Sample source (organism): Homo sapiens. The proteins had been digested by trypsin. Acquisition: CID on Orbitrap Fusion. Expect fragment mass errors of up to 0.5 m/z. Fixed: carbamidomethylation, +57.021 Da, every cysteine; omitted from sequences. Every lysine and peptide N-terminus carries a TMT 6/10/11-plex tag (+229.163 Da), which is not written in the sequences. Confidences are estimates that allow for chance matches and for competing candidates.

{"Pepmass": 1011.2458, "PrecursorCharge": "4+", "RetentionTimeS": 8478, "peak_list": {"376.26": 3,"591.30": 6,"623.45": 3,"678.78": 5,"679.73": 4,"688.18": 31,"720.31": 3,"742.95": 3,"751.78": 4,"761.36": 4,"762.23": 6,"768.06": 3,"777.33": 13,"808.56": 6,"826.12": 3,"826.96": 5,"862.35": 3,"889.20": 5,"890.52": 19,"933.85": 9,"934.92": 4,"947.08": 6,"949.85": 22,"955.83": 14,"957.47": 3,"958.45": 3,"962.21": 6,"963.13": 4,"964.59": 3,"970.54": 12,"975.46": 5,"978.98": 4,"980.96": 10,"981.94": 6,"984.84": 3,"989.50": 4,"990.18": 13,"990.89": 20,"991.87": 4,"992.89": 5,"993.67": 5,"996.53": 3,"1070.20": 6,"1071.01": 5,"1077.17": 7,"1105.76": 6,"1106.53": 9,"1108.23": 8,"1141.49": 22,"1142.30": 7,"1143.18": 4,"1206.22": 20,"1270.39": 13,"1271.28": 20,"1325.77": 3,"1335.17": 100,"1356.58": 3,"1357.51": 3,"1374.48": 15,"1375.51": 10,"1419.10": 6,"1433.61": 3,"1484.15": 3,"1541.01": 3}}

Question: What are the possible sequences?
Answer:
* QTMAEVFEKEQSICAAEEQPAEDGQGETNK [0.99]

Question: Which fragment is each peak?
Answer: 591.30 y3 | 688.18 y11^2 | 720.31 y4 | 751.78 y12^2 | 777.33 y5 | 889.20 b6 | 890.52 b11^2 | 933.85 b12^2 | 962.21 y7 | 963.13 y7+i | 990.89 b13^2 | 1077.17 y8 | 1106.53 b15^2 | 1141.49 b16^2 | 1206.22 y9 or b17^2 | 1270.39 b18^2 | 1374.48 y11 | 1375.51 y11+i

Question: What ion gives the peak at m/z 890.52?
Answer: m/z: 890.52 | Ion: b11^2 | Description: the first 11 residues (QTMAEVFEKEQ), charge 2+